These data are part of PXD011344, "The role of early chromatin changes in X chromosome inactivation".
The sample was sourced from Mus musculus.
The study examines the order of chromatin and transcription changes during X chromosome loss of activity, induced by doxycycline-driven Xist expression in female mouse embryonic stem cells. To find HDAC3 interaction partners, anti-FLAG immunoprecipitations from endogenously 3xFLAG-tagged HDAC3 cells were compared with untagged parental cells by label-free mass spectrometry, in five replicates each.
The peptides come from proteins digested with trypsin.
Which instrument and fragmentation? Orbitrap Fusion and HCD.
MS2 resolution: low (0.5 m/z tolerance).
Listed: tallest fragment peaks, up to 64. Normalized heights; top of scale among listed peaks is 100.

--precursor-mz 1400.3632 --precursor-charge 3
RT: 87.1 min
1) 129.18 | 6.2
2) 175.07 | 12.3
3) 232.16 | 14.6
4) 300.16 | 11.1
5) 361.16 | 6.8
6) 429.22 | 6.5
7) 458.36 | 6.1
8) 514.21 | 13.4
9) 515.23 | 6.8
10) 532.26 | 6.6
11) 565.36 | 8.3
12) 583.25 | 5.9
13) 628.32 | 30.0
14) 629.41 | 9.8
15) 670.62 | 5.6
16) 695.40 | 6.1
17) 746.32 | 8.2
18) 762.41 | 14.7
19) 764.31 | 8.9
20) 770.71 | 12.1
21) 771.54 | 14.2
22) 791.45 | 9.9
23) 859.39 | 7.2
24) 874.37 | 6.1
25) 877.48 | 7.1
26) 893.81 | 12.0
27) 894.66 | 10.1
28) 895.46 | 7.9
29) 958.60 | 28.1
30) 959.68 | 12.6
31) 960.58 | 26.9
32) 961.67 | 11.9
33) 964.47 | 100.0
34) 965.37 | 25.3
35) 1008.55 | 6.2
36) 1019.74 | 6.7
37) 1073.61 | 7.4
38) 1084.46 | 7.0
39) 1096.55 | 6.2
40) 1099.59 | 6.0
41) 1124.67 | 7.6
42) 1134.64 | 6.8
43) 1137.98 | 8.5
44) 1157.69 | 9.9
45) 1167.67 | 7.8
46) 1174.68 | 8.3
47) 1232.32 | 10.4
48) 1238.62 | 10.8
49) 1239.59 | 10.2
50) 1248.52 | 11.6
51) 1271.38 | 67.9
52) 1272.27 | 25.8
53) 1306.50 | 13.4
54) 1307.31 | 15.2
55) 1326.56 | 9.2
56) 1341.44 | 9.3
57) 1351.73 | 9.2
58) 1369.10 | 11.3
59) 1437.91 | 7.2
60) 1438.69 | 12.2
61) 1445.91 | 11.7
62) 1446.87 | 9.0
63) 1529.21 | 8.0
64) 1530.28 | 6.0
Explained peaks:
129.18: y1-H2O
300.16: b3-H2O
429.22: y4
514.21: b5-H2O
532.26: b5
764.31: b7-H2O
877.48: b8-H2O
960.58: y9
961.67: y9 isotope
1008.55: b9
1073.61: y10
1157.69: y11-NH3
1174.68: y11
1232.32: y24++ or b23-H2O++
Leading candidate: ESTLTSYIILQTEEKPSSLSTDGQDADDTLPSSIFGPKK
Certainty: possible
Lower-ranked matches: none found
Observed mass: 4198.068 Da